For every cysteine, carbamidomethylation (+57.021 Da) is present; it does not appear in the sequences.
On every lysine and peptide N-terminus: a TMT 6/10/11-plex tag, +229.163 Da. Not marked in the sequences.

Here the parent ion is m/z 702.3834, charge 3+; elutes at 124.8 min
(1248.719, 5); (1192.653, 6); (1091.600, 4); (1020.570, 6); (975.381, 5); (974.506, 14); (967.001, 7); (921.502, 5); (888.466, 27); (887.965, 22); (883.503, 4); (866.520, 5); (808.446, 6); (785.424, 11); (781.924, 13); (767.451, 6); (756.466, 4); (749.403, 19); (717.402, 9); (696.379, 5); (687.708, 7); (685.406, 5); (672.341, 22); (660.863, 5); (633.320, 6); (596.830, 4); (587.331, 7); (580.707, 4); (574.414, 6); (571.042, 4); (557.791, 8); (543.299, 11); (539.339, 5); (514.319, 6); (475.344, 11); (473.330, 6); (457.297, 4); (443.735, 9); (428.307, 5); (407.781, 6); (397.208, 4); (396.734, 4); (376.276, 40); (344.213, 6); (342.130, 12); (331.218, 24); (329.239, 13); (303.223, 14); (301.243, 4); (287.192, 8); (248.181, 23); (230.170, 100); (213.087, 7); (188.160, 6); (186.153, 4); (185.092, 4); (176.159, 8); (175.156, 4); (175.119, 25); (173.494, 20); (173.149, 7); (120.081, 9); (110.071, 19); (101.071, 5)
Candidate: TPDELQTAVEEMKR
Match confidence: 0.99
Close rivals: none in contention
Mods: only the fixed ones
Monoisotopic mass: 2104.1240 Da
Explained intensity: 48%
Bond coverage: 10 of 13
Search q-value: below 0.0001
Precursor neutral mass: 2104.128 Da
Fragment matches:
101.071,imm. Q
175.119,y1
230.170,tag ion
303.223,a1
331.218,b1
342.130,internal-PDE
396.734,y4^2
543.299,b3
596.830,y8^2
660.863,y9^2
672.341,b4
696.379,precursor-18^3
717.402,y10^2
781.924,y11^2
785.424,b5
887.965,y13^2
888.466,y13^2+i
921.502,y5
1020.570,y6
1091.600,y7
1192.653,y8

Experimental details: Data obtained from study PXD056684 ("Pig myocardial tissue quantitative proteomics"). Species: Sus scrofa domesticus. Recorded for this sample: strain: Large White; material: myocardial tissue. Digestion protease: trypsin. Measured on Orbitrap Fusion (HCD).